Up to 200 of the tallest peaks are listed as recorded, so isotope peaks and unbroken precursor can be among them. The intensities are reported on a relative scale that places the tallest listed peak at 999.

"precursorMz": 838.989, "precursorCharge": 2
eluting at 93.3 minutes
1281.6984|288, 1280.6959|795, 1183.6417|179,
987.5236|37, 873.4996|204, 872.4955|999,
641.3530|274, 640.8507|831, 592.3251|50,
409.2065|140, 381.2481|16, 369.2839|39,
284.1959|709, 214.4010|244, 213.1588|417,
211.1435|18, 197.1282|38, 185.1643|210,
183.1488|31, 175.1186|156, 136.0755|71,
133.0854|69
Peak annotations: 175.1186: y1 +R; 872.4955: y8; 987.5236: y9 +D; 1183.6417: y11 +PV; 592.3251: y11++; 1280.6959: y12 +P; 640.8507: y12++; 213.1588: b2 +LV; 284.1959: b3 +A; 185.1643: a2; 183.1488: int. LP-CO; 197.1282: int. PV; 211.1435: int. LP; 381.2481: int. VALP; 409.2065: int. PPVD; 641.3530: y12++ M+1; 873.4996: y8 M+1; 1281.6984: y12 M+1
Best match: LVALPPVDPGVLSPFR (fairly confident, 90%)
Elemental formula: C80H129N19O20 | Monoisotopic mass: 1675.9661 Da | Intensity explained: 93% | Neutral mass: 1675.963 Da | Order not shown by the fragments: L1-V2, P6-V7, P9-F15

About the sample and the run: Sample conditions: organism: Homo sapiens (ancient); material: dental calculus; extract: demineralized, SP3 protein extraction. Protease for the digest: trypsin. The mass spectrometer was Q Exactive.